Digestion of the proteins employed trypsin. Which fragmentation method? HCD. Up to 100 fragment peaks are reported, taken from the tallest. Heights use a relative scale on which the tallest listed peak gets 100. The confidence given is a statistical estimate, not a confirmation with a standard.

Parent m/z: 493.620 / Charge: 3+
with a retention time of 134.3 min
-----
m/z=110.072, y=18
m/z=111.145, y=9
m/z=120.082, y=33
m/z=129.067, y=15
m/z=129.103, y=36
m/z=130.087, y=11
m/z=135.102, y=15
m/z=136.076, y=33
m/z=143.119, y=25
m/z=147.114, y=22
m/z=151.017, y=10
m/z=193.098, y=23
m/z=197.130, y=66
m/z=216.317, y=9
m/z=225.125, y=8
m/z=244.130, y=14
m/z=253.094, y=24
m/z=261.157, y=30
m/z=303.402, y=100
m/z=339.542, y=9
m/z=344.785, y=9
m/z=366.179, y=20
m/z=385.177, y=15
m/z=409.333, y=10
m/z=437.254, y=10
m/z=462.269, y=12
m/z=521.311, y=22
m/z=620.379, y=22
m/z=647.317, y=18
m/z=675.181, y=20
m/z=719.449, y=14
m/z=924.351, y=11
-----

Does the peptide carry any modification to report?
The answer is yes: cyclisation to pyroglutamate on the N-terminus.

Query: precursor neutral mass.
The calculation (m/z − 1.00728) × 3 returns 1477.838 Da.

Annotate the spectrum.
- y1 +K, 147.11
- y2 +N, 261.16
- y4 +FI, 521.31
- y5 +V, 620.38
- y6 +V, 719.45
- b2 +[-17.0265]-QI, 225.13
- b6, 647.32
- y1-H2O, 129.10
- y1-NH3, 130.09
- y2-NH3, 244.13
- a2, 197.13
- int. DH, 253.09
- int. IDH, 366.18
- imm H, 110.07
- imm F, 120.08

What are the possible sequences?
{"[-17.0265]-QIGIDHIVVFINK": "confident"}